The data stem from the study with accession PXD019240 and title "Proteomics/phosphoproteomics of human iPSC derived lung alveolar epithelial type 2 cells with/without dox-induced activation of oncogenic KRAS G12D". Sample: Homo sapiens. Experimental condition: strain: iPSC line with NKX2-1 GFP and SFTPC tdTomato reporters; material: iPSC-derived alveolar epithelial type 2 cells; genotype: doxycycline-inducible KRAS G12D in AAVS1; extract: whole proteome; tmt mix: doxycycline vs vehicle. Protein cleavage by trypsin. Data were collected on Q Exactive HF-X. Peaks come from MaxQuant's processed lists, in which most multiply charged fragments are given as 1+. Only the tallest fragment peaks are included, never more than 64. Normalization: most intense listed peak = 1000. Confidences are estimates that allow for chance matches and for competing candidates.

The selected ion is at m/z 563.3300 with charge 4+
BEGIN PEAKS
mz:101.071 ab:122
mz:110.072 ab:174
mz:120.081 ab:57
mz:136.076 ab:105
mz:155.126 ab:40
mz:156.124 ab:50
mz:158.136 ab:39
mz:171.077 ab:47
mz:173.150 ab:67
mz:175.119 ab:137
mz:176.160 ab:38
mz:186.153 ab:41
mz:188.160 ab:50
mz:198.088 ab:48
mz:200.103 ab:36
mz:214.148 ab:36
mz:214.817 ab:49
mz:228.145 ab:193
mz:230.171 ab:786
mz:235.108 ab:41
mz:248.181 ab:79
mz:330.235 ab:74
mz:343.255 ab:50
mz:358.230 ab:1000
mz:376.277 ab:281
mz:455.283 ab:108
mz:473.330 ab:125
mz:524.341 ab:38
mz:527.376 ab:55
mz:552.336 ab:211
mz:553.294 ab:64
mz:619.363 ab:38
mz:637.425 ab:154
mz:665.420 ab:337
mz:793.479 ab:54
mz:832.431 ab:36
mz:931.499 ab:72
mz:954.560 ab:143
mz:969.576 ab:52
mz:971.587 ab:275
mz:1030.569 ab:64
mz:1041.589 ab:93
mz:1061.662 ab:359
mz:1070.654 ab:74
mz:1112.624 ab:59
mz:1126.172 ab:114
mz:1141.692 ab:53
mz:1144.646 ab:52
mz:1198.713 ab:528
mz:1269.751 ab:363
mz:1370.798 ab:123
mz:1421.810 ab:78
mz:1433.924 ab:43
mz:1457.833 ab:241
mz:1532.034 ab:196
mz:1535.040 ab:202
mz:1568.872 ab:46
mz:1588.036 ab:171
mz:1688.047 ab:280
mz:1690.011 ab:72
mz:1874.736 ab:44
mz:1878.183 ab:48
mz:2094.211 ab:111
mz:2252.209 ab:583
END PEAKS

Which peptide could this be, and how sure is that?
(+229.16)-QPPIQSTAGAVPVRNEK(+229.16)
Assignment confidence: 99%
Not ruled out: -

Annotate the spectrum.
358.230 b(1) | 230.171 intact tag | 1198.713 y(9) | 1269.751 y(10) | 665.420 b(4) | 376.277 y(1) | 971.587 y(6) | 1457.833 y(12) | 552.336 b(3) | 637.425 a(4) | 954.560 y(6)-NH3 | 1370.798 y(11) | 101.071 immonium Q | 455.283 b(2) | 330.235 a(1) | 1070.654 y(7) | 793.479 b(5) | 1141.692 y(8) | 1568.872 y(13)-NH3 | 524.341 a(3) | 619.363 y(3) | 200.103 internal AGA